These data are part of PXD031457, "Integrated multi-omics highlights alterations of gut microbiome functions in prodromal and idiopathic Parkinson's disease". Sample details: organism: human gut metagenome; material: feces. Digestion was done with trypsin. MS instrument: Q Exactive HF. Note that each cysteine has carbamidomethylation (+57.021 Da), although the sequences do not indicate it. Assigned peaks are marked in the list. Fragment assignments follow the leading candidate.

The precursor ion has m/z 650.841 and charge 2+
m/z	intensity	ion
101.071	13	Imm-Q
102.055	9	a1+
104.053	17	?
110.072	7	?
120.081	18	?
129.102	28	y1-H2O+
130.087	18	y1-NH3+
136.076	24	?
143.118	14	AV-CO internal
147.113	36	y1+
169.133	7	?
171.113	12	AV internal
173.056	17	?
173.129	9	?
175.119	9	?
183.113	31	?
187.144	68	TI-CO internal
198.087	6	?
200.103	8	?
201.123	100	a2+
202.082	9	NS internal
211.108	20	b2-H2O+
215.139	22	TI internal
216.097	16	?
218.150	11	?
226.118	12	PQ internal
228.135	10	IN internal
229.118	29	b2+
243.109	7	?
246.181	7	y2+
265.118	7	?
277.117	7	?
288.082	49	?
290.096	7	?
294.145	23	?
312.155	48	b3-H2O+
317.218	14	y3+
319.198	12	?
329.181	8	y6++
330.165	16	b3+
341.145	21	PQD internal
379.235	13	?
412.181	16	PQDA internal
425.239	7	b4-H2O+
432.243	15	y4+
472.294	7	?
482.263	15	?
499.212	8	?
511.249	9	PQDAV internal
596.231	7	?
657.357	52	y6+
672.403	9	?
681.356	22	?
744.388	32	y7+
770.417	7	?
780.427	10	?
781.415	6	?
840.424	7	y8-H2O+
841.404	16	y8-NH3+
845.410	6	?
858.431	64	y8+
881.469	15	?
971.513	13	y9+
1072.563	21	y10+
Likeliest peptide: EVTINSPQDAVK
Conf.: high
Modifications: none
Matched intensity: 65%
Measured neutral mass: 1299.667 Da
Order taken from the database: E1-V2, P7-Q8